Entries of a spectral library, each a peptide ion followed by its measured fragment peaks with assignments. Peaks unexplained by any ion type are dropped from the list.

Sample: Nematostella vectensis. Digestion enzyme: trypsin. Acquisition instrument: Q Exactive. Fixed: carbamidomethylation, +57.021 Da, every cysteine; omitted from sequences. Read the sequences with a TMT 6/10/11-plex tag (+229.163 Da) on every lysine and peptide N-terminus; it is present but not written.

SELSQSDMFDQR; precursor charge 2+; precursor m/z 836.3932
- 101.071	32 imm(Q)
- 104.053	37 imm(M)
- 112.087	35 imm(R-NH3)
- 120.080	82 imm(F)
- 157.107	19 y1-H2O
- 175.118	180 y1
- 230.169	223 tag ion
- 244.092	23 int(DQ)
- 285.165	39 y2-H2O
- 286.149	108 y2-NH3
- 289.205	34 a1
- 303.176	1000 y2
- 317.200	69 b1
- 401.174	22 y3-NH3
- 418.204	17 y3
- 418.247	52 a2
- 446.242	200 b2
- 531.331	48 a3
- 559.326	109 b3
- 628.347	20 b4-H2O
- 646.357	80 b4
- 696.309	191 y5
- 746.421	24 a5
- 756.406	20 b5-H2O
- 774.415	64 b5
- 811.337	17 y6
- 861.446	36 b6
- 898.368	33 y7
- 958.463	20 b7-H2O
- 976.473	259 b7
- 1026.429	19 y8
- 1079.512	15 a8
- 1107.511	66 b8
- 1113.455	63 y9
- 1226.539	52 y10
- 1254.577	38 b9
- 1351.601	22 b10-H2O
- 1355.583	32 y11
- 1369.607	226 b10
Probability: 0.99